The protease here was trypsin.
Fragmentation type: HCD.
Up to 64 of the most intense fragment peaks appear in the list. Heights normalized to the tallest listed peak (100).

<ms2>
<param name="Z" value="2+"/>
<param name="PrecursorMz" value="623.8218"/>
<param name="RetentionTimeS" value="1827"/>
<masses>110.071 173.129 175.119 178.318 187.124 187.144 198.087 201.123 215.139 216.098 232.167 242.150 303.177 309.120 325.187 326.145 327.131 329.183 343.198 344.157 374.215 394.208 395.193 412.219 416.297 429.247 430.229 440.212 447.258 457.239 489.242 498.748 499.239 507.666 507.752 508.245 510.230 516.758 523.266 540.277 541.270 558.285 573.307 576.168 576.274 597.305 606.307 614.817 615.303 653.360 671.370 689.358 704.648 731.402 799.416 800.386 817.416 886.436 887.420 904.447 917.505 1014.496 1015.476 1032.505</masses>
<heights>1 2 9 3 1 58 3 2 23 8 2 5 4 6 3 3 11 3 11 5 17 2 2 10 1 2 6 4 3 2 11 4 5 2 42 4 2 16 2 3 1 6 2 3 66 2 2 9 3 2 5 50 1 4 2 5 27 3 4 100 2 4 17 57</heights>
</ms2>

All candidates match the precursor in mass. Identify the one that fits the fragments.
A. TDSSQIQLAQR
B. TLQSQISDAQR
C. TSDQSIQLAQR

It's B: TLQSQISDAQR. Count the b and y ions that match: 4 for A, 15 for B and 4 for C.

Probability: 99%
Fragment annotation: 175.119 is y1; 303.177 is y2; 374.215 is y3; 489.242 is y4; 576.274 is y5; 689.358 is y6; 817.416 is y7; 904.447 is y8; 1032.505 is y9; 516.758 is y9^2+; 215.139 is b2; 343.198 is b3; 430.229 is b4; 558.285 is b5; 671.370 is b6; 800.386 is y7-NH3; 886.436 is y8-H2O; 887.420 is y8-NH3; 1014.496 is y9-H2O; 1015.476 is y9-NH3; 507.752 is y9-H2O^2+; 508.245 is y9-NH3^2+; 325.187 is b3-H2O; 412.219 is b4-H2O; 540.277 is b5-H2O; 653.360 is b6-H2O; 187.144 is a2; 614.817 is p-H2O^2+; 615.303 is p-NH3^2+; 173.129 is int. IS-CO; 198.087 is int. QS-H2O; 201.123 is int. IS; 216.098 is int. QS; 242.150 is int. LQ; 326.145 is int. QSQ-H2O; 329.183 is int. LQS; 344.157 is int. QSQ; 457.239 is int. LQSQ